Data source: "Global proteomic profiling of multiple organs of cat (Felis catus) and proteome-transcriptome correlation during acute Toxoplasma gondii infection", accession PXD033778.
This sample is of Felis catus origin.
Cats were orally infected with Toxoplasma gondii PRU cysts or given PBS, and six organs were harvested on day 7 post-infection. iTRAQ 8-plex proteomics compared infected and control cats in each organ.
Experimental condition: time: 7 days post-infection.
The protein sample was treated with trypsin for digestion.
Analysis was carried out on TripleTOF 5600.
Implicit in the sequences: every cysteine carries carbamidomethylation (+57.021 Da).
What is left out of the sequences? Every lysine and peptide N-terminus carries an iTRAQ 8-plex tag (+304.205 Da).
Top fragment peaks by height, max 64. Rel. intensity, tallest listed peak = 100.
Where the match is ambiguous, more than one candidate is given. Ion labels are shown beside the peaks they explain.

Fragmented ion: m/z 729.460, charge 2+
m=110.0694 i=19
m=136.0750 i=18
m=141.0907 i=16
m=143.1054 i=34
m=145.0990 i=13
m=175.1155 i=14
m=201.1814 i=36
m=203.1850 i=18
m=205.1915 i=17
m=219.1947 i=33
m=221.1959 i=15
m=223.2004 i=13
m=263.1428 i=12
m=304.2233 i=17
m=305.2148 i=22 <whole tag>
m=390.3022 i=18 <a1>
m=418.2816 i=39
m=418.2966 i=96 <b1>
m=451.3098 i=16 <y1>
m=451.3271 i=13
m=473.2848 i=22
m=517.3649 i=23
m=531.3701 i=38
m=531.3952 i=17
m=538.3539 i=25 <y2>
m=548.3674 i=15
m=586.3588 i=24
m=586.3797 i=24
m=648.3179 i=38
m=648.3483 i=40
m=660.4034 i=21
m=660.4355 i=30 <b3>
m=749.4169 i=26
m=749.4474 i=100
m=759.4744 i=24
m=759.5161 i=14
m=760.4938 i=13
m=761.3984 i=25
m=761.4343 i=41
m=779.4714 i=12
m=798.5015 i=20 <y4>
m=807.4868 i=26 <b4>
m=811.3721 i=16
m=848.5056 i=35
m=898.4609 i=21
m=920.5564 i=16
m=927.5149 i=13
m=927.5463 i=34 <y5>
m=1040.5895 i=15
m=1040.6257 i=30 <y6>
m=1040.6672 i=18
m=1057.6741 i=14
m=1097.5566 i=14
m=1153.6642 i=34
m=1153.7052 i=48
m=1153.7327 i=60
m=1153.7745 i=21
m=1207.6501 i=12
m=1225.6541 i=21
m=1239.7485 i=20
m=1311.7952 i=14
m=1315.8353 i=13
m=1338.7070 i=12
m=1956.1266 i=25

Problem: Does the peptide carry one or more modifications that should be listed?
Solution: No modification to report.

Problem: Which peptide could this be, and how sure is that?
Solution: LIEFLSK
Chance of being right: 0.98
Not ruled out: -

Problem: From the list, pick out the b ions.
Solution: b1, b3 and b4.

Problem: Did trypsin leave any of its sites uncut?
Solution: No.

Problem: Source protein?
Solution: Calcium binding protein 39 (CAB39, A0ABI7ZL62), residues 329 to 335.